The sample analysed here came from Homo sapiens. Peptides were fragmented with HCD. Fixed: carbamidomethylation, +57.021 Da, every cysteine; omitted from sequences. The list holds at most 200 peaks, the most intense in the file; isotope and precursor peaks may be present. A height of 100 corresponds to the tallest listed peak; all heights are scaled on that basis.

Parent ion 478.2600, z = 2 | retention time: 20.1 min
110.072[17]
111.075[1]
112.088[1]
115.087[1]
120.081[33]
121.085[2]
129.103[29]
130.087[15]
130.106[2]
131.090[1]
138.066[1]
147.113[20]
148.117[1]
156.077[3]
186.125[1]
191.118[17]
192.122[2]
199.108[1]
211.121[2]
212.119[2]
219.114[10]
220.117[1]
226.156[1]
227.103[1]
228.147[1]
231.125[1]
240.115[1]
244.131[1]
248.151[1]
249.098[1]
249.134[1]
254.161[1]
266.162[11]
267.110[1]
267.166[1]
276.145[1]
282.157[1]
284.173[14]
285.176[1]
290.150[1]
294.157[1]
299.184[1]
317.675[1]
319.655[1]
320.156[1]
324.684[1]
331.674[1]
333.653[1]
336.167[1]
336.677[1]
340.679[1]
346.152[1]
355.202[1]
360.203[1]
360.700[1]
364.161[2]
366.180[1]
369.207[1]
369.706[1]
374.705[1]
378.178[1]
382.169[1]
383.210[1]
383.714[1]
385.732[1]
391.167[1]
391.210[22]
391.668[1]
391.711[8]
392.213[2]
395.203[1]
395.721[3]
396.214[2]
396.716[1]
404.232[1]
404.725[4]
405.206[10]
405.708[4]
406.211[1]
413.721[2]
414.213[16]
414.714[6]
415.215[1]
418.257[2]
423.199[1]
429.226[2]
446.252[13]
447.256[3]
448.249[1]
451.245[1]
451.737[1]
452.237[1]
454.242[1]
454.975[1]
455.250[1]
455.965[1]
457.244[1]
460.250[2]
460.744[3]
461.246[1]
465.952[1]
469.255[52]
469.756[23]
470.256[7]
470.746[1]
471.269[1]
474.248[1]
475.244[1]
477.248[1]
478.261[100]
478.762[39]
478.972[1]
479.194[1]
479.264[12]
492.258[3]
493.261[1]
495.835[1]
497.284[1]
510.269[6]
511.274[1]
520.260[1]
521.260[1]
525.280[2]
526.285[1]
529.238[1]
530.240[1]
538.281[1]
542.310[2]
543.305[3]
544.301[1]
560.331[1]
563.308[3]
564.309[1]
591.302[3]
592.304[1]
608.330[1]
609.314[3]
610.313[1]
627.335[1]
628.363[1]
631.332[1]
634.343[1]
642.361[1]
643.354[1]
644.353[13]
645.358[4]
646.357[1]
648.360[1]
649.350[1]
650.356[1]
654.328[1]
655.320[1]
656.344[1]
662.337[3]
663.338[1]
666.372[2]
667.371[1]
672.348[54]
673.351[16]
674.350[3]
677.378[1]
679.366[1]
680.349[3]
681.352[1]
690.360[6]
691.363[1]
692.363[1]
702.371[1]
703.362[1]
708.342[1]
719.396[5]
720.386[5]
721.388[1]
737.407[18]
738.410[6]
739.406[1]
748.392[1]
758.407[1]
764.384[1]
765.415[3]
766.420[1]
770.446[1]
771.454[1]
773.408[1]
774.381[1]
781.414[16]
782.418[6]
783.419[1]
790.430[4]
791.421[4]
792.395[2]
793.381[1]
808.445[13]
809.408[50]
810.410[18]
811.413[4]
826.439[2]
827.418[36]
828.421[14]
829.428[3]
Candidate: FAARPEHK
Chance of being right: 99%
PTMs: none | Molecular formula: C43H66N14O11 | Monoisotopic mass: 954.5035 Da | Precursor error: +2.0 ppm | Bond coverage: 7 of 7 | Protein: Caspase-5 (CASP5, P51878) | Residues: 248-255 | Measured neutral mass: 954.505 Da | Residues whose order the peaks leave open: none
Peak assignments:
478.261	precursor++
672.348	b6
469.255	precursor-H2O++
809.408	b7
478.762	precursor++ iso1
120.081	Imm-F
129.103	y1-H2O
469.756	precursor-H2O++ iso1
147.113	y1
810.410	b7 iso1
737.407	y6
110.072	Imm-H
191.118	a2
673.351	b6 iso1
781.414	a7
130.087	y1-NH3
284.173	y2
644.353	a6
808.445	y7
446.252	b4
479.264	precursor++ iso2
266.162	y2-H2O
219.114	b2
405.206	b7++
470.256	precursor-H2O++ iso2
738.410	y6 iso1
782.418	a7 iso1
510.269	y4
720.386	y6-NH3
719.396	y6-H2O
645.358	a6 iso1
404.725	y7++
405.708	b7++ iso1
791.421	y7-NH3
790.430	y7-H2O
811.413	b7 iso2
492.258	y4-H2O
395.721	y7-H2O++
543.305	b5
674.350	b6 iso2
447.256	b4 iso1
396.214	y7-NH3++
666.372	y5
364.161	int PEH
121.085	Imm-F iso1
130.106	y1-H2O iso1
418.257	a4
192.122	a2 iso1
429.226	b4-NH3
290.150	b3
454.242	int ARPE
511.274	y4 iso1
285.176	y2 iso1
721.388	y6-NH3 iso1
267.166	y2-H2O iso1
369.207	y6++
148.117	y1 iso1
649.350	y5-NH3
406.211	b7++ iso2
220.117	b2 iso1
655.320	b6-NH3
646.357	a6 iso2
667.371	y5 iso1
783.419	a7 iso2
648.360	y5-H2O
111.075	Imm-H iso1
360.203	y6-H2O++
227.103	int PE
395.203	y3-H2O
493.261	y4-H2O iso1
299.184	int AAR
131.090	y1-NH3 iso1
267.110	int EH
228.147	int AR
112.088	Imm-R-NH3
254.161	int RP
249.098	int EH-H2O
520.260	int RPEH
324.684	y5-H2O++
396.716	y7-NH3++ iso1
336.677	b6++
346.152	int PEH-H2O
369.706	y6++ iso1
199.108	int PE-CO
650.356	y5-NH3 iso1